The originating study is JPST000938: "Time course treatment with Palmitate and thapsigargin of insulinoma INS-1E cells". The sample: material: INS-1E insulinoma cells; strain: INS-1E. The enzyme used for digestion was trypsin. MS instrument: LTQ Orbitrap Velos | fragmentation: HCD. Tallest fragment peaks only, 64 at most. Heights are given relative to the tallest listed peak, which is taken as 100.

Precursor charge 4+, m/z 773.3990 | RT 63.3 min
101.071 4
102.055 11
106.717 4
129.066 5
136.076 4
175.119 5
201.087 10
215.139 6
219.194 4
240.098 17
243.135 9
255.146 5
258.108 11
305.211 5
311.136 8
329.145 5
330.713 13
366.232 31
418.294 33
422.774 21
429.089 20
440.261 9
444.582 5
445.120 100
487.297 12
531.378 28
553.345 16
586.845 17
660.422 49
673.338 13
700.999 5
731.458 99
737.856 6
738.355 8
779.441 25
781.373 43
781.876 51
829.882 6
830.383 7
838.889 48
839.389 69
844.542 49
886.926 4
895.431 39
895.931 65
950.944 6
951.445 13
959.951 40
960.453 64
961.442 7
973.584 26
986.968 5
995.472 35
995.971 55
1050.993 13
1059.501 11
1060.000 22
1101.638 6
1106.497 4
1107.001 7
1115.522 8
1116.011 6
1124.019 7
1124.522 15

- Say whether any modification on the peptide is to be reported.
  Yes. Mods: an iTRAQ 8-plex tag on the N-terminus and carbamidomethylation on C14.

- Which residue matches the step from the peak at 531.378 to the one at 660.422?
  The interval measures 129.044 and matches glutamate (E), residue mass 129.043.

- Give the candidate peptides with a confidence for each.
  [iTRAQ8plex]-LIEAIEQAELDSEC[Carbamidomethyl]YSRPELPAPR
Estimated probability: 0.99
Competing matches: none

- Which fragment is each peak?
  y1+ 175.119 | y4+ 440.261 | y5+ 553.345 | y7+ 779.441 | y11++ 673.338 | y12++ 737.856 | y13++ 781.373 | y14++ 838.889 | y15++ 895.431 | y16++ 959.951 | y17++ 995.472 | y18++ 1059.501 | y19++ 1124.019 | b1+ 418.294 | b2+ 531.378 | b3+ 660.422 | b4+ 731.458 | b5+ 844.542 | b6+ 973.584 | b7+ 1101.638 | y2-NH3+ 255.146 | y14-H2O++ 829.882 | y14-NH3++ 830.383 | y15-NH3++ 886.926 | y16-H2O++ 950.944 | y16-NH3++ 951.445 | y17-NH3++ 986.968 | y18-NH3++ 1050.993 | int EA 201.087 | int IE-CO 215.139 | int EQ-H2O 240.098 | int IE 243.135 | int EQ 258.108 | int EQA-H2O 311.136 | int EQA 329.145 | immonium Q 101.071 | immonium E 102.055 | immonium Y 136.076 | tag ion 305.211 | y12++ M+1 738.355 | y13++ M+1 781.876 | y14++ M+1 839.389 | y15++ M+1 895.931 | y16++ M+1 960.453 | y17++ M+1 995.971 | y18++ M+1 1060.000 | y19++ M+1 1124.522

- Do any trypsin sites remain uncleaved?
  Zero missed sites.

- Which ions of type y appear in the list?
  y1, y4, y5, y7, y11, y12, y13, y14, y15, y16, y17, y18 and y19.